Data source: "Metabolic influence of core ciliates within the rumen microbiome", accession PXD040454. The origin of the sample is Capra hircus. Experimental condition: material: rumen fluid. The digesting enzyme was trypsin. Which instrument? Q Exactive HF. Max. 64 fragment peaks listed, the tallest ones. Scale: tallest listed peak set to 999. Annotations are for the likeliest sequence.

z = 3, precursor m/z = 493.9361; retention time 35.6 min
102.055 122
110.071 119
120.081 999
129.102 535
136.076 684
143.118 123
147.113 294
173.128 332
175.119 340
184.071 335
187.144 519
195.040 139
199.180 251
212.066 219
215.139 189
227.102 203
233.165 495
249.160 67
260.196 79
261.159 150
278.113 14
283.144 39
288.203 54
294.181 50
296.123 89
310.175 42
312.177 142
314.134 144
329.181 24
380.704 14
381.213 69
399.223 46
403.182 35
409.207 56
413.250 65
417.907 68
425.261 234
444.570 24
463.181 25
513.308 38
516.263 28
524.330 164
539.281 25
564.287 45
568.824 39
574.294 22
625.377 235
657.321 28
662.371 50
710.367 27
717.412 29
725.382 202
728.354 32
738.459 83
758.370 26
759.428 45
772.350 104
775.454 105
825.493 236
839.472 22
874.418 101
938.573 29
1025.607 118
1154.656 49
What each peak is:
175.119  y1
312.177  y2
425.261  y3
524.330  y4
625.377  y5
738.459  y6
825.493  y7
413.250  y7++
938.573  y8
1025.607  y9
513.308  y9++
1154.656  y10
417.907  y11+++
568.824  y10-H2O++
212.066  b2-NH3
296.123  int PES-H2O
314.134  int PES
102.055  imm(E)
110.071  imm(H)
Proposed peptides: {"NNPESISLTVLHR": 0.99}
Theoretical neutral mass: 1478.7841 Da
Error: +1.6 ppm
Intensity explained: 27%
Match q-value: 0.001
Order not shown by the fragments: none